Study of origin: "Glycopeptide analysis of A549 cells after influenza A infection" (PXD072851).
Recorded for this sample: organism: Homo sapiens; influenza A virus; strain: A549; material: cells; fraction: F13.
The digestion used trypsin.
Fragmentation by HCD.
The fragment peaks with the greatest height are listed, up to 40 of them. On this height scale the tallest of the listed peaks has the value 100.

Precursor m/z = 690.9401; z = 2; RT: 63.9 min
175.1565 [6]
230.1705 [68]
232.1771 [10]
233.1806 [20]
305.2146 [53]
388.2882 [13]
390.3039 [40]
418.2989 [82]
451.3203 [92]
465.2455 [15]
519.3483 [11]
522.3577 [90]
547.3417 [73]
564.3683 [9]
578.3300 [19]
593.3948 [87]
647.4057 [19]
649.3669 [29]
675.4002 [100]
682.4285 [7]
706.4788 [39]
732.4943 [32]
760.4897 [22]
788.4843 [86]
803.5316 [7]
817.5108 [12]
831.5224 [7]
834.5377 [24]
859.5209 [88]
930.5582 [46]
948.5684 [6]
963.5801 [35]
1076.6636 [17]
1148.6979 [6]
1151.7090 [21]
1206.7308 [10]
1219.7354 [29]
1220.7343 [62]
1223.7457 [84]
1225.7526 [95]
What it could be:
#1 [TMTpro]-LEQLAAK[TMTpro] (prob. 0.99)
Modifications: a TMTpro tag on the N-terminus and a TMTpro tag on K7
Formula: C50[13C]14H111N11[15N]4O17
Calculated mass: 1379.8633 Da
Share of listed intensity explained: 64%
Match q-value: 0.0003
Protein's organism: Homo sapiens
Observed mass: 1379.866 Da
Fragment matches: 305.2146 (whole tag) | 390.3039 (a1) | 418.2989 (b1) | 451.3203 (y1) | 519.3483 (a2) | 522.3577 (y2) | 547.3417 (b2) | 593.3948 (y3) | 647.4057 (a3) | 675.4002 (b3) | 682.4285 (prec-NH3²⁺) | 706.4788 (y4) | 760.4897 (a4) | 788.4843 (b4) | 817.5108 (y5-NH3) | 831.5224 (a5) | 834.5377 (y5) | 859.5209 (b5) | 930.5582 (b6) | 963.5801 (y6)